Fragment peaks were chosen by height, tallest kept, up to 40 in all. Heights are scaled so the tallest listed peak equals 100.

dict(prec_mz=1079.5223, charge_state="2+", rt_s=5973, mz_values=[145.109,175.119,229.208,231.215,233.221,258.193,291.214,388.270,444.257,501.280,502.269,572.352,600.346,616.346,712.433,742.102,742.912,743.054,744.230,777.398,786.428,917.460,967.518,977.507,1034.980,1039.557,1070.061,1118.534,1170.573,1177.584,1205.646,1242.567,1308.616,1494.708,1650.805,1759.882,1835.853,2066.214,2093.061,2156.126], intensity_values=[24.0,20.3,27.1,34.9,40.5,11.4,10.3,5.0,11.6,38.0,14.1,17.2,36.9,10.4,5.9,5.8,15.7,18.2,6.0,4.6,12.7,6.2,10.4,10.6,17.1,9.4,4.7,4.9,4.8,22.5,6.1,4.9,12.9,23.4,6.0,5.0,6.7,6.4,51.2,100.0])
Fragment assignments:
ion	m/z
y1	175.119
b1	258.193
b3	444.257
b4	501.280
b5	600.346
b6	786.428
b7	917.460
y8-CH4SO	977.507
y10-CH4SO	1177.584
y12-CH4SO	1494.708
a5	572.352
cleaved tag	145.109
Proposed peptide: [+144.1021]-LEGGVWMAETTEFLQM[+15.9949]R
ID confidence: moderate, 75%
Close rivals: [+144.1021]-LEGGVWM[+15.9949]AETTEFLQMR (very weak, 15%)
Positional isomers that this scan does not fully resolve.
Protein's organism: Neisseria gonorrhoeae

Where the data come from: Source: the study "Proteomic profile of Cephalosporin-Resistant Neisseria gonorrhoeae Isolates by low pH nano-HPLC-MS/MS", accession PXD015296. Organism of origin: Neisseria gonorrhoeae. Conditions of this sample: material: cells; medium: GC agar; time: 20 h growth; extract: whole-cell lysate, tryptic peptides; itraq channels: reference strain ATCC 49226 (114) and three cephalosporin-resistant clinical isolates (115, 116, 117). The digest was prepared with trypsin. The mass spectrometer was Q Exactive.